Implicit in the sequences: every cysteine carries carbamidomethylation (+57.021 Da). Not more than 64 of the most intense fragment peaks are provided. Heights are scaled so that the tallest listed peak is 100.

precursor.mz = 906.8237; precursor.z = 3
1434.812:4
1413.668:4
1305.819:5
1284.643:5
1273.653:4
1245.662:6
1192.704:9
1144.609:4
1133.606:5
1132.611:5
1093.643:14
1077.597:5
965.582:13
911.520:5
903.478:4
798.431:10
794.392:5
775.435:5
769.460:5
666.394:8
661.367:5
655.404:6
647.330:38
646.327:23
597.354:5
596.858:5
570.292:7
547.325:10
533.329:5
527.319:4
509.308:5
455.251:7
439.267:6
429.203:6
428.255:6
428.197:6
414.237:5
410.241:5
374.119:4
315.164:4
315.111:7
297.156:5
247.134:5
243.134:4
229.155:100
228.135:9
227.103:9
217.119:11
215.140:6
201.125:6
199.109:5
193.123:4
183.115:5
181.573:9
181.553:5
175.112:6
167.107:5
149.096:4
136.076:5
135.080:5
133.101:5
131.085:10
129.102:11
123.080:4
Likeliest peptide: LGGSIVKGGPVQVLEDEELKSQPEPL (very high)
PTMs: none
Calculated monoisotopic mass: 2717.4487 Da
Share of listed intensity explained: 53%
Cleavages seen: 16 of 25
Organism: Homo sapiens
Order not shown by the fragments: L1-G3, P10-V11, K20-Q22, P23-E24, P25-L26
Matched peaks:
mz,ion
199.109,internal PE-CO
201.125,internal SI
215.140,internal LE-CO
227.103,internal PE
228.135,b3
229.155,y2
243.134,internal LE
297.156,b4-H2O
315.164,b4
374.119,internal EDE
410.241,b5-H2O
428.255,b5
455.251,y4
509.308,b6-H2O
527.319,b6
547.325,b12++
596.858,b13++
655.404,b7
769.460,b9
775.435,b16++
798.431,y7
911.520,y8
965.582,b11
1093.643,b12
1132.611,b22++
1192.704,b13
1245.662,b24++
1284.643,y11
1413.668,y12
1434.812,b15

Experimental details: The analysed material came from Homo sapiens. Digestion enzyme: chymotrypsin. Spectra from Orbitrap Eclipse, fragmentation method HCD.